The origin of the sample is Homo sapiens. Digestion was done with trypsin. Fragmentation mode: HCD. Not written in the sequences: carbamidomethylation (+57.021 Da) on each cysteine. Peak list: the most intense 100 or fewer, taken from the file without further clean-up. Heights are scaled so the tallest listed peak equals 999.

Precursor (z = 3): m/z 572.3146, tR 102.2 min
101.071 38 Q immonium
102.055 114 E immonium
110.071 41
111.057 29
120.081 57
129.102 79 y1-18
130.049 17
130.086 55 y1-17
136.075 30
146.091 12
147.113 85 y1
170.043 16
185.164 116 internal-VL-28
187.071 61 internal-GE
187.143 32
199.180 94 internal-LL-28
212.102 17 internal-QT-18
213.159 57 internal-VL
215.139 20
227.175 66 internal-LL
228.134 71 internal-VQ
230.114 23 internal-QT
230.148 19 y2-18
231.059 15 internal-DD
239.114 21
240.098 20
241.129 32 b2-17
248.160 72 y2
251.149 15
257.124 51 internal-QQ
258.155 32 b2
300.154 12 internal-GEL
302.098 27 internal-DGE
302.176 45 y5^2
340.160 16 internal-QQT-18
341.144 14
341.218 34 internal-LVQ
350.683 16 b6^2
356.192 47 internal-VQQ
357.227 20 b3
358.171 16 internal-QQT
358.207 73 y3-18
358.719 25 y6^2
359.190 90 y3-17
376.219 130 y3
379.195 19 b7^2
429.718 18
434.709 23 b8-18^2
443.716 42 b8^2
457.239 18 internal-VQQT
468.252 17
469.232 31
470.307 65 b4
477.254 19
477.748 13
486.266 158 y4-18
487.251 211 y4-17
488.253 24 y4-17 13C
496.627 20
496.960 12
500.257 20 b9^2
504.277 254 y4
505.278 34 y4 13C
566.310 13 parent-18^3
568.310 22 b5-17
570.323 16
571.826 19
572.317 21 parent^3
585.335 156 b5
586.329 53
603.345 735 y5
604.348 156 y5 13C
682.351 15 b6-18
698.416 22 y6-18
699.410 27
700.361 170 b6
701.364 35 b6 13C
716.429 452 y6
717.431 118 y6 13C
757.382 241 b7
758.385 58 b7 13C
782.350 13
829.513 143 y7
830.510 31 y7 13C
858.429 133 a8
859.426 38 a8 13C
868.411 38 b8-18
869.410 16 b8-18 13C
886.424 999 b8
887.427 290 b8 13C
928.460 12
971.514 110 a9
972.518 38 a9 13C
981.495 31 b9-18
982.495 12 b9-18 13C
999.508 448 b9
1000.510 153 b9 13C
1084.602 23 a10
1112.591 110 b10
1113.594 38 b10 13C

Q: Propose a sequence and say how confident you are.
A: TRVLDDGELLVQQTK
Certainty: almost certain

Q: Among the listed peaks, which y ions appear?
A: y1, y2, y3, y4, y5, y6 and y7.

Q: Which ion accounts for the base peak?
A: The ion b8 gives the peak at m/z 886.424; it corresponds to the first 8 residues (TRVLDDGE), charge 1+.

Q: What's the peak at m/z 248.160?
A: The ion at m/z 248.160 is y2, corresponding to the last 2 residues (TK), charge 1+.

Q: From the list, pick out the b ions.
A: b2, b3, b4, b5, b6, b7, b8, b9 and b10.